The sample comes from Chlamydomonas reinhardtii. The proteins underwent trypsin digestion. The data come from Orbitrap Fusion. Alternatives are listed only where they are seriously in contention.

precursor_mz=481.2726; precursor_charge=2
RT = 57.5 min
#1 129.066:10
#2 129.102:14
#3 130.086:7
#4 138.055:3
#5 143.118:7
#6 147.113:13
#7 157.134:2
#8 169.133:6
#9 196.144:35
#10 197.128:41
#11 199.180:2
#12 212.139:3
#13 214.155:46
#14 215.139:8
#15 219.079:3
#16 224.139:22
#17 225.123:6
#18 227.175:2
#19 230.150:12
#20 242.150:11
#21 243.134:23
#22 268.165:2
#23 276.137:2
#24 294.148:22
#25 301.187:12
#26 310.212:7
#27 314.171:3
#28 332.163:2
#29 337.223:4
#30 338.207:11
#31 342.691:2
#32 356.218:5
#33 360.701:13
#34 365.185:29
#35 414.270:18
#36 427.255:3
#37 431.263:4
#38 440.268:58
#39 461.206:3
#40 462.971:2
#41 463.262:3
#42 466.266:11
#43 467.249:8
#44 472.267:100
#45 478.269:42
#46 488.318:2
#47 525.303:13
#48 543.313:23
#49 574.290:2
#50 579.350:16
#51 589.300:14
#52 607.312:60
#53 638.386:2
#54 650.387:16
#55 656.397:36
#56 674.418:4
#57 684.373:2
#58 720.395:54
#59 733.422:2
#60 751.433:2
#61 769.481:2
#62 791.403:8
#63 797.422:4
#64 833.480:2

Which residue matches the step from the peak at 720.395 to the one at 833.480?
Observed 113.085, residue mass 113.084, matched to leucine or isoleucine (L/I).

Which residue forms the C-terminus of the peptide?
Lysine (K)

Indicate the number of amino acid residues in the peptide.
8 residues.

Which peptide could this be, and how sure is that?
QIIELAM[+15.9949]K [0.99]

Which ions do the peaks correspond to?
129.102 (y1-H2O); 130.086 (y1-NH3); 147.113 (y1); 199.180 (internal II-CO); 214.155 (a2); 215.139 (internal IE-CO); 219.079 (internal AM[+15.9949]); 224.139 (b2-H2O); 225.123 (b2-NH3); 227.175 (internal II); 230.150 (y2-CH4SO); 242.150 (b2); 243.134 (internal IE); 276.137 (y2-H2O); 294.148 (y2); 301.187 (y3-CH4SO); 314.171 (internal ELA); 332.163 (internal LAM[+15.9949]); 337.223 (b3-H2O); 338.207 (b3-NH3); 356.218 (internal IIE); 360.701 (y6++); 365.185 (y3); 414.270 (y4-CH4SO); 427.255 (internal IELA); 461.206 (internal ELAM[+15.9949]); 466.266 (b4-H2O); 467.249 (b4-NH3); 472.267 (precursor-H2O++); 478.269 (y4); 543.313 (y5-CH4SO); 579.350 (b5-H2O); 589.300 (y5-H2O); 607.312 (y5); 650.387 (b6-H2O); 656.397 (y6-CH4SO); 720.395 (y6); 751.433 (b7-CH4SO); 769.481 (y7-CH4SO); 797.422 (b7-H2O); 833.480 (y7)

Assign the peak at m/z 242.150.
At m/z 242.150 the ion is b2, which denotes the first 2 residues (QI), charge 1+.